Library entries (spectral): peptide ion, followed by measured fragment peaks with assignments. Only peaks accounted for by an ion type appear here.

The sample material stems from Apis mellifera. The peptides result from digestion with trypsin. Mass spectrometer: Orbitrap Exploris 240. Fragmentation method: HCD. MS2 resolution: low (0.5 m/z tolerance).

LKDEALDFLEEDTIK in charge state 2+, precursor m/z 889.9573
147.19, 1.00 y1 | 242.23, 0.94 b2 | 260.25, 0.54 y2 | 339.32, 0.27 b3-H2O | 357.23, 0.81 b3 | 361.27, 0.61 y3 | 476.27, 0.57 y4 | 486.26, 0.25 b4 | 539.32, 0.24 b5-H2O | 557.31, 0.27 b5
605.37, 0.58 y5 | 717.35, 0.28 y6-NH3 | 734.41, 0.45 y6 | 847.47, 0.34 y7 | 994.61, 0.27 y8 | 1109.65, 0.35 y9
How sure: secure, 99%

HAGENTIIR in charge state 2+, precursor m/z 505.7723
158.20, 0.04 y1-NH3 | 175.22, 0.35 y1 | 181.20, 0.72 a2 | 209.25, 0.86 b2 | 248.17, 0.09 b3-H2O | 271.24, 0.08 y2-NH3 | 288.28, 0.06 y2 | 395.22, 0.04 b4 | 401.39, 0.04 y3 | 610.37, 0.07 b6
611.25, 0.02 b6 iso1 | 616.50, 0.17 y5 | 617.41, 0.05 y5 iso1 | 745.54, 0.08 y6 | 746.48, 0.03 y6 iso1 | 802.55, 0.94 y7 | 803.54, 0.43 y7 iso1 | 856.54, 0.04 y8-NH3 | 873.57, 1.00 y8 | 874.57, 0.49 y8 iso1
How sure: secure, 99%

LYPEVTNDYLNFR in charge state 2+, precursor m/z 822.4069
136.19, 0.99 imm(Y) | 157.19, 0.08 y1-H2O | 175.19, 0.29 y1 | 249.25, 0.63 a2 | 277.25, 0.13 b2 | 304.19, 0.07 y2-H2O | 305.29, 0.10 y2-NH3 | 322.27, 0.14 y2 | 419.24, 0.11 y3-NH3 | 436.26, 0.26 y3
437.27, 0.08 y3 iso1 | 549.41, 0.19 y4 | 712.46, 0.76 y5 | 713.40, 0.20 y5 iso1 | 827.47, 0.26 y6 | 828.34, 0.09 y6 iso1 | 941.57, 0.40 y7 | 942.52, 0.19 y7 iso1 | 1042.63, 1.00 y8 | 1043.62, 0.40 y8 iso1
1124.59, 0.08 y9-NH3 | 1141.70, 0.74 y9 | 1142.66, 0.32 y9 iso1 | 1253.66, 0.09 y10-NH3 | 1270.75, 0.39 y10 | 1271.65, 0.22 y10 iso1 | 1367.75, 0.53 y11 | 1368.86, 0.34 y11 iso1
How sure: secure, 99%

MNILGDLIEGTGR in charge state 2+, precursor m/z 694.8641
157.23, 0.03 y1-H2O | 175.22, 0.08 y1 | 215.23, 0.05 y2-NH3 | 218.17, 0.05 a2 | 228.22, 0.08 b2-H2O | 229.18, 0.15 b2-NH3 | 246.14, 1.00 b2 | 316.19, 0.05 y3-NH3 | 331.20, 0.04 a3 | 341.28, 0.06 b3-H2O
342.24, 0.06 b3-NH3 | 359.24, 0.23 b3 | 372.28, 0.07 y4-H2O | 390.28, 0.20 y4 | 502.28, 0.03 y5-NH3 | 519.31, 0.12 y5 | 632.42, 0.11 y6 | 745.52, 0.20 y7 | 860.52, 0.05 y8 | 917.56, 0.35 y9
1030.61, 0.18 y10 | 1143.68, 0.03 y11
How sure: secure, 99%